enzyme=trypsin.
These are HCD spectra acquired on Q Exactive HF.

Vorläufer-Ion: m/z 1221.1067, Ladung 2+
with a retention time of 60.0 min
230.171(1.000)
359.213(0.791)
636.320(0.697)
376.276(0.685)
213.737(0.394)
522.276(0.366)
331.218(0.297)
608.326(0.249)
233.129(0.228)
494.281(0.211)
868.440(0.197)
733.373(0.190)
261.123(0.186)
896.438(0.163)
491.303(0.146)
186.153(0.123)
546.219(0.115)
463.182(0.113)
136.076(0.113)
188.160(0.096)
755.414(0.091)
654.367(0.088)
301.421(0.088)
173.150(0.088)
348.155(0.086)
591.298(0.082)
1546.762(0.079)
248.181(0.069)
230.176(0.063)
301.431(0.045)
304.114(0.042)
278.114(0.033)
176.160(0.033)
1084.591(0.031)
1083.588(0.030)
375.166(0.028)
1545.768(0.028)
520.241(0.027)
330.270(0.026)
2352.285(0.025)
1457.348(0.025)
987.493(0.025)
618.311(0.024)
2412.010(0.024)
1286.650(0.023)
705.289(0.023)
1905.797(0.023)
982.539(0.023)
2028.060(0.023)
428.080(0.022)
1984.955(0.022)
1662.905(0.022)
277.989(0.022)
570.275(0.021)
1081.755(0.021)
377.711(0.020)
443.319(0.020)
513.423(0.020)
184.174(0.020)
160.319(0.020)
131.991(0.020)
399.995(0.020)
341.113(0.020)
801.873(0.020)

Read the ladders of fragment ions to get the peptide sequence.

The uncharged mass of the precursor at m/z 1221.1067 (2+) is 2440.199 Da.

Starting from water plus a proton (19.018), the y series reads from the C-terminus:
y1 376.276: +357.258 = K(+229.16)
y2 491.303: +115.027 = D
y3 654.367: +163.064 = Y
y4 755.414: +101.047 = T
y6 982.539: +227.125 = maybe A + R, or L/I + N, or Q + V; order not shown
y7 1083.588: +101.049 = T
y? 1545.768: +462.180 = an unresolved gap
Step from the last y ion to MH+: 895.44 = an unresolved gap

b series | from N-terminus | start H+ (1.007):
b1 359.213: +358.206 = E with the terminal +229.16
b2 522.276: +163.063 = Y
b3 636.320: +114.044 = N
b4 733.373: +97.053 = P
b5 896.438: +163.065 = Y

So far the sequence reads [+229.1629]-EYNPY<462.180>T<227.125>TYDK[+229.1629], with masses in place of the unread parts.

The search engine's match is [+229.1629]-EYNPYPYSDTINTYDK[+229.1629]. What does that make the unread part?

PYSD accounts for the 462.180 gap (calc. 462.175).
IN accounts for the 227.125 gap (calc. 227.127).
Whole peptide: calculated 2440.184 Da, measured 2440.199.

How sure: 99%
Fragment annotation:
376.276	y1
491.303	y2
654.367	y3
755.414	y4
982.539	y6
1083.588	y7
1545.768	y11
359.213	b1
522.276	b2
636.320	b3
733.373	b4
896.438	b5
591.298	y8-NH3²⁺
618.311	b3-H2O
331.218	a1
494.281	a2
608.326	a3
868.440	a5
233.129	PY-CO internal
261.123	PY internal
278.114	YN internal
304.114	SDT internal
348.155	PYS internal
375.166	YNP internal
463.182	PYSD internal
136.076	imm. Y
230.171	whole tag
1084.591	y7 isotope